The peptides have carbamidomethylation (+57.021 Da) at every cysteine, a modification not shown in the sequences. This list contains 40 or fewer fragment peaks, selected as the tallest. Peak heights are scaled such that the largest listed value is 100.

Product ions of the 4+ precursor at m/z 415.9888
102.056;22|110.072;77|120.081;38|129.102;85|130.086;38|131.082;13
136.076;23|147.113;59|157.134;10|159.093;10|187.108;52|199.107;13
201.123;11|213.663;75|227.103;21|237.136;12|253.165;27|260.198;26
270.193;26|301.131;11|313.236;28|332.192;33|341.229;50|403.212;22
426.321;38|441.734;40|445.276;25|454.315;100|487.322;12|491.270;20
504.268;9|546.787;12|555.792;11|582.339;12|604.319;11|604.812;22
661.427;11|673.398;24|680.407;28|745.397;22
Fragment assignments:
b4: 454.315
y1-H2O: 129.102
imm H: 110.072
y1: 147.113
b3: 341.229
y7++: 441.734
a4: 426.321
y1-NH3: 130.086
y3: 332.192
b6: 680.407
a3: 313.236
b2-NH3: 253.165
b2: 270.193
y4: 445.276
imm Y: 136.076
imm E: 102.056
y10+++: 403.212
y6: 745.397
int. PE: 227.103
y8++: 491.270
int. PE-CO: 199.107
int. VH: 237.136
y5: 582.339
y9-H2O++: 546.787
y10++: 604.319
int. HY: 301.131
y9++: 555.792
Peptide: LRALPEVHYHLGQK
ID confidence: 0.99
Modifications: none
Formula: C76H121N23O19
Monoisotopic mass: 1659.9209 Da
Error: +3.1 ppm
Matched intensity: 74%
Backbone bonds with an ion: 11 of 13
Protein: Galactose-1-phosphate uridylyltransferase (GALT, P07902)
Position in protein: 358-371
Species: Homo sapiens
Measured neutral mass: 1659.926 Da
Order taken from the database: L1-R2, G12-Q13

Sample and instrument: Source species: Homo sapiens. Cleavage enzyme: trypsin. Spectra were acquired by HCD fragmentation.